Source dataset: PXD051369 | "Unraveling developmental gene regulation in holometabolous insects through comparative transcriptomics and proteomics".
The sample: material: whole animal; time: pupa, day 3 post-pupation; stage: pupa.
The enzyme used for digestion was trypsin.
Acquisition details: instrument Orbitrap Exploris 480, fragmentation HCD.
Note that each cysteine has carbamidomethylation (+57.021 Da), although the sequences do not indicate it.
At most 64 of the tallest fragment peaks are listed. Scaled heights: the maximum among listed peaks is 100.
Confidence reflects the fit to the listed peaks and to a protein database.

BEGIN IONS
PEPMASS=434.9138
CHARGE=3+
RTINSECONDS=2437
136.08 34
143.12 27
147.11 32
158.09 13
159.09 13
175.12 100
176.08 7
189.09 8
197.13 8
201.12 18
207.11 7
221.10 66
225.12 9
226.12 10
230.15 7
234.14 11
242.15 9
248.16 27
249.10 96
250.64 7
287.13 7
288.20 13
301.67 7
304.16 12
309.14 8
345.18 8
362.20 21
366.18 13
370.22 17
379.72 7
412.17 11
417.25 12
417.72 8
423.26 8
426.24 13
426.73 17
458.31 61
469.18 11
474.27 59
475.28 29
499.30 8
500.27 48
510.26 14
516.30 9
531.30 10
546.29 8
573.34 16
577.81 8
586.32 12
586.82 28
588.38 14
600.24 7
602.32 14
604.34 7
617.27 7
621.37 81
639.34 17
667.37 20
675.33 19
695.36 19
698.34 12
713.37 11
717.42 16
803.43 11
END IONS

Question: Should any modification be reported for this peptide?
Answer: No, there is none to report.

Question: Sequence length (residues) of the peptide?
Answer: Number of residues: 11.

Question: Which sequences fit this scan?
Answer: IQTDKELINTK
Confidence in the match: 99%
Lower-ranked matches: none found

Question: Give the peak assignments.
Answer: 147.11 -> y_1, 248.16 -> y_2, 362.20 -> y_3, 588.38 -> y_5, 717.42 -> y_6, 423.26 -> y_7^2, 531.30 -> y_9^2, 242.15 -> b_2, 586.32 -> b_5, 230.15 -> y_2-H2O, 345.18 -> y_3-NH3, 586.82 -> y_10-NH3^2, 225.12 -> b_2-NH3, 698.34 -> b_6-NH3
Apparently also in the isolation window: DIHM(ox)SQVGLER, 3+, precursor 434.22. Ions: 175.12 -> y_1, 304.16 -> y_2, 366.18 -> b_3, 417.25 -> y_3, 474.27 -> y_4, 573.34 -> y_5, 600.24 -> b_5